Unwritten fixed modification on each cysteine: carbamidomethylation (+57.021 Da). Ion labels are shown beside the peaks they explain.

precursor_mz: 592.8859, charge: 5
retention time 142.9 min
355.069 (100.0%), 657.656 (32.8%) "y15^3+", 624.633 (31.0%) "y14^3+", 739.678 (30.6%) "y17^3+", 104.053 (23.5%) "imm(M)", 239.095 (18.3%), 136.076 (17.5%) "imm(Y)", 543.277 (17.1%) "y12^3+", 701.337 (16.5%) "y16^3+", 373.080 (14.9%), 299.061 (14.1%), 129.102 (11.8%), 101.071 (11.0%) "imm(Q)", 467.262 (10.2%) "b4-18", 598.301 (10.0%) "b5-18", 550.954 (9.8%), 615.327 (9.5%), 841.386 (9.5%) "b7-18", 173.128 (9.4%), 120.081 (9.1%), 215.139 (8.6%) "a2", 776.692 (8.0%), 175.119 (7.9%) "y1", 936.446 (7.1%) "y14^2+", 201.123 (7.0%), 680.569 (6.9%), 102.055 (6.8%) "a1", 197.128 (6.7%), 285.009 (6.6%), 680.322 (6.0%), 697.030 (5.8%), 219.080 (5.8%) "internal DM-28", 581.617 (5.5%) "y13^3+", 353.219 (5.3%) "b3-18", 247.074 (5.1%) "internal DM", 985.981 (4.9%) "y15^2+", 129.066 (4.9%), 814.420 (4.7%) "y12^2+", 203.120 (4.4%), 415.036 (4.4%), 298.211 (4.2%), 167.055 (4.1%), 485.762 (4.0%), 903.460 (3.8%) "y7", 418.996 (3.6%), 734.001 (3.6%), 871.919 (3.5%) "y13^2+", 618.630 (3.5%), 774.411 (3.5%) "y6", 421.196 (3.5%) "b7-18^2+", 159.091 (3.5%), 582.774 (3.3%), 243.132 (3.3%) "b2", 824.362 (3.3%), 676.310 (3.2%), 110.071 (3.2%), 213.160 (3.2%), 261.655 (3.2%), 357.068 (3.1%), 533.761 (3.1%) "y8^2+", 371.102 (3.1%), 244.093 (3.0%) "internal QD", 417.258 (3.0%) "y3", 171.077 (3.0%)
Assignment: ELKNMQDMVEDYRNKYEDEINKR
Estimated confidence: secure, 99%
Molecular formula: C124H198N36O44S2
Theoretical neutral mass: 2959.3804 Da
Bond coverage: 12 of 22
Taxon: Homo sapiens
Measured neutral mass: 2959.393 Da
Order taken from the database: E1-L2, K3-Q6, Y12-K15, D18-I20, N21-K22

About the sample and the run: Sample organism: Homo sapiens. The sample: material: breast tumour tissue (FFPE) spiked with super-SILAC mix. Precursor fragmentation: HCD.